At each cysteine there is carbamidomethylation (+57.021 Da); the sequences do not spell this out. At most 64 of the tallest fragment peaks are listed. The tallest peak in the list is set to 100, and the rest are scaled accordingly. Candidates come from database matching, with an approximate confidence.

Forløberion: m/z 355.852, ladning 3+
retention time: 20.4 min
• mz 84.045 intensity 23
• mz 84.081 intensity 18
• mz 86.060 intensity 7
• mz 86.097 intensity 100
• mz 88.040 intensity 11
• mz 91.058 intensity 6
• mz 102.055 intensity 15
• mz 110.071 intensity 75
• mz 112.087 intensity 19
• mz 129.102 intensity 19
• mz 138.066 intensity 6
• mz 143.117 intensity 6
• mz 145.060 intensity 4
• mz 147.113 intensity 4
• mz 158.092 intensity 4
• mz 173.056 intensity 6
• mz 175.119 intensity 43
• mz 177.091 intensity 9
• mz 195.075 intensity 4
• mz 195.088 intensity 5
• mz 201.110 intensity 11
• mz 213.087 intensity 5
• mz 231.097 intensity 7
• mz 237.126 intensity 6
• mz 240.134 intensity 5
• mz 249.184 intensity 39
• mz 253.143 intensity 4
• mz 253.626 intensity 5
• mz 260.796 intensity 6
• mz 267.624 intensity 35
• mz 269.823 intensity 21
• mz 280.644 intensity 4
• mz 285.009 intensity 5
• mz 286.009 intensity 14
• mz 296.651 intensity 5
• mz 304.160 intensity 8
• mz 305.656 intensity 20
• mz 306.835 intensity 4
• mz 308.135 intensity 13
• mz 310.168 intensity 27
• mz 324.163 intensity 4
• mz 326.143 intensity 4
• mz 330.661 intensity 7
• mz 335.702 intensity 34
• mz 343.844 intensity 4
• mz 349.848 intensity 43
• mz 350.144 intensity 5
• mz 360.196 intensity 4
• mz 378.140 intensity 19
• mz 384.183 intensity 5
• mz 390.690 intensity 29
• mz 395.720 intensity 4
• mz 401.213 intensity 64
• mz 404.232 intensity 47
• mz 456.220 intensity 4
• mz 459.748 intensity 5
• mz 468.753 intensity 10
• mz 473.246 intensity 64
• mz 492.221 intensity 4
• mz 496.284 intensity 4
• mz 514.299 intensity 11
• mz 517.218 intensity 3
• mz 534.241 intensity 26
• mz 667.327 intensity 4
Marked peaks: 84.045 is imm E-18, 86.097 is imm L/I, 102.055 is a1, 110.071 is imm H, 112.087 is imm R-17, 158.092 is y1-17, 175.119 is y1, 201.110 is y3^2, 231.097 is a2, 267.624 is b4-18^2, 269.823 is y6^3, 304.160 is y2, 324.163 is b5-18^2, 335.702 is y5^2, 349.848 is p-18^3, 378.140 is b3-18, 384.183 is y3-17, 395.720 is y6-17^2, 401.213 is y3, 404.232 is y6^2, 459.748 is y7-18^2, 468.753 is y7^2, 496.284 is y4-18, 514.299 is y4, 534.241 is b4-18
Suggested sequence: EEHRIPER (prob. 99%)
Molecular formula: C44H72N16O15
Protein's organism: Homo sapiens
Measured neutral mass: 1064.534 Da
Residues whose order the peaks leave open: none

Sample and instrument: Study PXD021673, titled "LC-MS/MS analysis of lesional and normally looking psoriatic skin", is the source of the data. Organism(s): Homo sapiens. Peptides were produced with trypsin as the protease. Recorded with HCD fragmentation (instrument: Q Exactive).